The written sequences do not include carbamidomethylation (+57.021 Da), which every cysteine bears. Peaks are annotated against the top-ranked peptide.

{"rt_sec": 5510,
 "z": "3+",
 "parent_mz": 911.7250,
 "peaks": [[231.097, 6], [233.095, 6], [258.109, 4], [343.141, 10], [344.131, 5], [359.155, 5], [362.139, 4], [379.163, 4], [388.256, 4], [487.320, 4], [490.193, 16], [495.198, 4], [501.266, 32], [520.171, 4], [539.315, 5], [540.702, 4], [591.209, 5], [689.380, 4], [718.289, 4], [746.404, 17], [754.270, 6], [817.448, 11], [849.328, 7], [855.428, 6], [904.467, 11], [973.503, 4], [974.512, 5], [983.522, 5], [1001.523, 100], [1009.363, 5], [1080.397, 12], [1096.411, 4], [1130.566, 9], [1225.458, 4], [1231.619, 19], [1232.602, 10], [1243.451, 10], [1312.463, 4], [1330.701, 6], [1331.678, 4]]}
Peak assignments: internal TE (231.097), b2 (233.095), internal EQ (258.109), b3-H2O (344.131), internal TEQ (359.155), b3 (362.139), y4 (388.256), y5 (487.320), b4 (490.193), y11++ (501.266), internal PMMC (520.171), internal PMMCA (591.209), y7 (689.380), b6 (718.289), y8 (746.404), internal PMMCAY (754.270), y9 (817.448), b7 (849.328), y10 (904.467), y11-H2O (983.522), y11 (1001.523), b8 (1009.363), b9 (1080.397), y12 (1130.566), b10-H2O (1225.458), y13 (1231.619), b10 (1243.451), y14 (1330.701)
Suggested sequence: MTEQPMMCAYCVTEPSAGSDVAGIK - 0.99
Mods: only the fixed ones
Chemical formula: C112H181N29O40S5
Monoisotopic mass: 2732.1624 Da
Precursor error: -3.4 ppm
Explained intensity: 84%
Bonds covered: 18 of 24
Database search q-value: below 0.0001
Neutral mass: 2732.153 Da
Stretches of unproven order: M1-T2, P5-M6, S19-D20, A22-K25

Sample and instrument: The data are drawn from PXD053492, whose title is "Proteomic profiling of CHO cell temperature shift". Sample organism: Cricetulus griseus. The protease used was trypsin. Data were collected with HCD fragmentation on Orbitrap Eclipse.